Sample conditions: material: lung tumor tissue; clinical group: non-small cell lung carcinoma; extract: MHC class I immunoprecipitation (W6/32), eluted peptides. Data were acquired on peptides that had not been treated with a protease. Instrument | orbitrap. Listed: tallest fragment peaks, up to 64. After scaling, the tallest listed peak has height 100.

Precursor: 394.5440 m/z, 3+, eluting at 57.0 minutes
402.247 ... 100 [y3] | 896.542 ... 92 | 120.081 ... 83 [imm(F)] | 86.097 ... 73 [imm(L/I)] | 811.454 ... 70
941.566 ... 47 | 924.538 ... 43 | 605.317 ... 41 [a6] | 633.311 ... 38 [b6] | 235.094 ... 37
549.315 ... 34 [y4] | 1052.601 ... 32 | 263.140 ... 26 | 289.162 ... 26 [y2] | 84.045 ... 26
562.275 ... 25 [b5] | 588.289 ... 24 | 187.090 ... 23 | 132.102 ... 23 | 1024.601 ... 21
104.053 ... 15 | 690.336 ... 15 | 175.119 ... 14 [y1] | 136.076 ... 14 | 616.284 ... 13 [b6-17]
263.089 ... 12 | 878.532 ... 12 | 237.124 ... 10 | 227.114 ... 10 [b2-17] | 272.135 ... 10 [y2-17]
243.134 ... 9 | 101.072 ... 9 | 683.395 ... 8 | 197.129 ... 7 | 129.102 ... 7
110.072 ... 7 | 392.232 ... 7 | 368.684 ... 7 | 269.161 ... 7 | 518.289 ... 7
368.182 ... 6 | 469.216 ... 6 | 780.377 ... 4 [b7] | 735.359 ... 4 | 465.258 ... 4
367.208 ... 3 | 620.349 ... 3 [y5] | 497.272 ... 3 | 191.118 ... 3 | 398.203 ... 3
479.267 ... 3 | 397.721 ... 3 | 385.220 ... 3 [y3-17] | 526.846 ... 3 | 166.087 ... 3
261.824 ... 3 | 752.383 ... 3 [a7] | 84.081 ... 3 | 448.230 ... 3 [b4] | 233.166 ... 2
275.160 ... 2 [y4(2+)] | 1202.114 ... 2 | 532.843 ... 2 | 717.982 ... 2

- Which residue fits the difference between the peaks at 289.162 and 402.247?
  The two peaks differ by 113.085; this matches leucine or isoleucine (L/I), residue mass 113.084.

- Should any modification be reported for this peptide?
  No, nothing to report.

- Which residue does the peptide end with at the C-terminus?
  Arginine (R).

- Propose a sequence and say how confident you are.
  1) SRFGNAFLNR: high

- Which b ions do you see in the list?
  b4, b5, b6 and b7.

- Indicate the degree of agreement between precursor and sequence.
  The calculated value is m/z 394.5440, and the resulting error is 0.0 ppm.

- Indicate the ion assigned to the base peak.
  m/z 402.247 is y3: the last 3 residues (LNR), charge 1+.